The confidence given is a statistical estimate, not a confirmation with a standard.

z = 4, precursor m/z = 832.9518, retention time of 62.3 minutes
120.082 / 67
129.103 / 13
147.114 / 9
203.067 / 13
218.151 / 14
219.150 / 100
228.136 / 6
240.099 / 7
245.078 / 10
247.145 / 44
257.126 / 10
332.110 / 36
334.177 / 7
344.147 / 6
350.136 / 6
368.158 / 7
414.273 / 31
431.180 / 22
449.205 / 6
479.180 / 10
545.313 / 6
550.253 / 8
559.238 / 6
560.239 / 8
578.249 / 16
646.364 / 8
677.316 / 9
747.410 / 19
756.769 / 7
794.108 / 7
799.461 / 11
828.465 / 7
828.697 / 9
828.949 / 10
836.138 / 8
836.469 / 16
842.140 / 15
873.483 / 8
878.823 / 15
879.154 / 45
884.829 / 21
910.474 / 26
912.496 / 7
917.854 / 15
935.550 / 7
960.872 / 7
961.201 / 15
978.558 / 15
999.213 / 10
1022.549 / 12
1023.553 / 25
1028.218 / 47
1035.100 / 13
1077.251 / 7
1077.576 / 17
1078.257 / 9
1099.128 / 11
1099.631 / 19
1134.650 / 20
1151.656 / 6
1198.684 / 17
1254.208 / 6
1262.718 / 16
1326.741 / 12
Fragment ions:
120.082	Imm-F
129.103	y1-H2O
147.114	y1
203.067	internal-SD
218.151	y2
219.150	a2
228.136	internal-VQ
245.078	internal-DE
247.145	b2
257.126	internal-QQ
332.110	internal-SDE
334.177	b3
344.147	internal-DEV
350.136	internal-FSD
414.273	y4
431.180	internal-SDEV
449.205	b4
479.180	internal-FSDE
545.313	y5
550.253	a5
560.239	b5-H2O
578.249	b5
646.364	y6
677.316	b6
747.410	y7
756.769	y20 3+
799.461	y21 3+
828.697	p-NH3 4+
828.949	p-NH3 4+ 13C
842.140	y22 3+
884.829	y23 3+
910.474	y8
917.854	y24 3+
960.872	y25 3+
961.201	y25 3+ 13C
978.558	y17 2+
999.213	y26 3+
1023.553	y9
1028.218	y27 3+
1035.100	y18 2+
1077.251	y28 3+
1077.576	y28 3+ 13C
1099.128	y19 2+
1099.631	y19 2+ 13C
1134.650	y20 2+
1151.656	y10
1198.684	y21 2+
1262.718	y22 2+
1326.741	y23 2+
Interpretation: VFSDEVQQQAQLSTIRSFLKLYTTMPVAK
Match confidence: 99%
Modifications: none | Chemical formula: C150H242N38O45S | Monoisotopic mass: 3327.7537 Da | Precursor mass error: +7.3 ppm | Backbone bonds with an ion: 21 of 28 | Organism: Homo sapiens | Order taken from the database: S13-L19, P26-V27

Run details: Sample source (organism): Homo sapiens. The proteins were cleaved with trypsin. Which fragmentation method? HCD.